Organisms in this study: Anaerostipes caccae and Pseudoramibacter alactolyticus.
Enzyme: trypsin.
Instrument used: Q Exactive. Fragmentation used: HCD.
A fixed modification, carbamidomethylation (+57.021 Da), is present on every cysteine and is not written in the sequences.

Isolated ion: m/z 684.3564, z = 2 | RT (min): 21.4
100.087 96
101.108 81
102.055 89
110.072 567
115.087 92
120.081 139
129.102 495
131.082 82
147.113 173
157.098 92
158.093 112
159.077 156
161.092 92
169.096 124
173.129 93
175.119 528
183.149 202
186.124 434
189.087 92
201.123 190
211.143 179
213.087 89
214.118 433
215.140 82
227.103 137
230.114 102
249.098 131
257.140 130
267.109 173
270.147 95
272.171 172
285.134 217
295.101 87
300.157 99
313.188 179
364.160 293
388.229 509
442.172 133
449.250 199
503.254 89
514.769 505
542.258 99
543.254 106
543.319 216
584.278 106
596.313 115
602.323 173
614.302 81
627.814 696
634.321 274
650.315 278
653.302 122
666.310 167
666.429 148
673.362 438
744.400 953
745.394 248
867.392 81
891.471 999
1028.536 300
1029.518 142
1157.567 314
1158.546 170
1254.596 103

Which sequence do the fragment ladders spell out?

The precursor at m/z 684.3564, charge 2+, has a neutral mass of 1366.698 Da.

y series, read from the C-terminus, starting from water plus a proton (19.018):
y1 175.119: +156.101 = R
y ion 388.229: +213.110 = possibly G + R, or N + V
y ion 503.254: +115.025 = D
y ion 602.323: +99.069 = V
y ion 673.362: +71.039 = A
y ion 744.400: +71.038 = A
y ion 891.471: +147.071 = F
y ion 1028.536: +137.065 = H
y ion 1157.567: +129.031 = E
The gap from the last y ion to the whole peptide (MH+) is 210.14, which corresponds to possibly L/I + P

From these steps alone: [gap 210.14]EHFAAVD[gap 213.110]R.

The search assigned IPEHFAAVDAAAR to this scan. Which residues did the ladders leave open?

210.14 Da is IP, whose residues add up to 210.137.
213.110 Da is AAA, whose residues add up to 213.111.
Whole peptide: calculated 1366.699 Da, measured 1366.698.

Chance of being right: 99%
What each peak is:
y1 175.12
y4 388.23
y5 503.25
y6 602.32
y7 673.36
y8 744.40
y9 891.47
y10 1028.54
y10^2 514.77
y11 1157.57
y12^2 627.81
b2 211.14
y1-NH3 158.09
a2 183.15
AAA internal 214.12
PE internal 227.10
EH-H2O internal 249.10
HF-CO internal 257.14
EH internal 267.11
HF internal 285.13
PEH internal 364.16
PEHFAA internal 653.30
imm. E 102.06
imm. H 110.07
imm. F 120.08